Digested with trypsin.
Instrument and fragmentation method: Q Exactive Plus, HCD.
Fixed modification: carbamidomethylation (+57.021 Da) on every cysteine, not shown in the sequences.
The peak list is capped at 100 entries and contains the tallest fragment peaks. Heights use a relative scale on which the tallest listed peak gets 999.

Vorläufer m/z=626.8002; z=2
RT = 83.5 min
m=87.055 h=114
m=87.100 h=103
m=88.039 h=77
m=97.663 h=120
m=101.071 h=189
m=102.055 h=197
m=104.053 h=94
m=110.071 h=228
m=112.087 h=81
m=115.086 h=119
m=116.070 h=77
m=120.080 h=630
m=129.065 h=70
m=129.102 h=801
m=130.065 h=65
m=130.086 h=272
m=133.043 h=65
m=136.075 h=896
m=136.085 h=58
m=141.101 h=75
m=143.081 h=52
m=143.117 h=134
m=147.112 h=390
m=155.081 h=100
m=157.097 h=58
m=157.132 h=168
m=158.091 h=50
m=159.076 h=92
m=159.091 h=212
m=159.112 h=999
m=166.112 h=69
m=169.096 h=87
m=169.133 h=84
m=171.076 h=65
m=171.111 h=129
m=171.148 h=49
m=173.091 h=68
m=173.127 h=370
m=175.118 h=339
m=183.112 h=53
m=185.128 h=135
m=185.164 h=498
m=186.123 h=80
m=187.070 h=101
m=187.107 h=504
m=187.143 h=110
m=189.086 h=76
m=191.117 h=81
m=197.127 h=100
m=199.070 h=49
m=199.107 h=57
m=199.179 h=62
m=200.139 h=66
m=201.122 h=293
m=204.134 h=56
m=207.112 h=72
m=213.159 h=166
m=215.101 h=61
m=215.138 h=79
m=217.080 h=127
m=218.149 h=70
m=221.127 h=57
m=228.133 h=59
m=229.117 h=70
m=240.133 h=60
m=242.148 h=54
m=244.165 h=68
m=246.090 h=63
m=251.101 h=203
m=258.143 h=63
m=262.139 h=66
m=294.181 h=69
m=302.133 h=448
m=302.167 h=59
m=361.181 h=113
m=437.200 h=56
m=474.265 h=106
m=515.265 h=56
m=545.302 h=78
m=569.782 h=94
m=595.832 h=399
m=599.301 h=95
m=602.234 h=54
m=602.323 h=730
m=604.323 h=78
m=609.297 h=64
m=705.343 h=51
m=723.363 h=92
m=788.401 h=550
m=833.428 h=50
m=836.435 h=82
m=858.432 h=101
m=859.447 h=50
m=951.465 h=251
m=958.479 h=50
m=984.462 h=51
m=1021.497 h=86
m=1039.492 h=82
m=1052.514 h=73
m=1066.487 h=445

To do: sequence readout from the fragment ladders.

With a charge of 2+, the precursor at m/z 626.8002 amounts to 1251.586 Da as a neutral molecule.

y ladder, starting at 19.018 for water plus a proton, read from the C-terminus:
y1 175.118: +156.100 = R
y? 361.181: +186.063 = tentatively W, or A + D, or E + G, order unknown
y? 474.265: +113.084 = L/I
y? 545.302: +71.037 = A
y? 602.323: +57.021 = G
y? 788.401: +186.078 = W
y? 951.465: +163.064 = Y
y? 1066.487: +115.022 = D
Going from the last y ion to the whole peptide (MH+): 186.11 = tentatively S + V, order unknown

b series, N-terminal end first, starting from the mass of a proton (1.007):
b2 187.107: +186.100 = tentatively S + V, order unknown
b3 302.133: +115.026 = D

Reading, N- to C-terminus: <gap 186.100>DYWGAL<gap 186.063>R (unresolved stretches are given as masses). Mass does not tell L from I, so L stands for either.

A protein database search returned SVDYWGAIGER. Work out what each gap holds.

- SV: calculated 186.100, observed 186.100
- GE: calculated 186.064, observed 186.063
Its calculated mass is 1251.588 Da, and the precursor gives 1251.586.

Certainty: firm, 99%
Peak assignments:
| m/z | ion |
|---|---|
| 88.039 | immonium D |
| 102.055 | immonium E |
| 112.087 | immonium R-NH3 |
| 136.075 | immonium Y |
| 158.091 | y1-NH3 |
| 159.091 | immonium W |
| 159.112 | a2 |
| 169.096 | b2-H2O |
| 175.118 | y1 |
| 187.107 | b2 |
| 242.148 | int GAI |
| 302.133 | b3 |
| 361.181 | y3 |
| 474.265 | y4 |
| 545.302 | y5 |
| 602.323 | y6 |
| 788.401 | y7 |
| 951.465 | y8 |
| 1066.487 | y9 |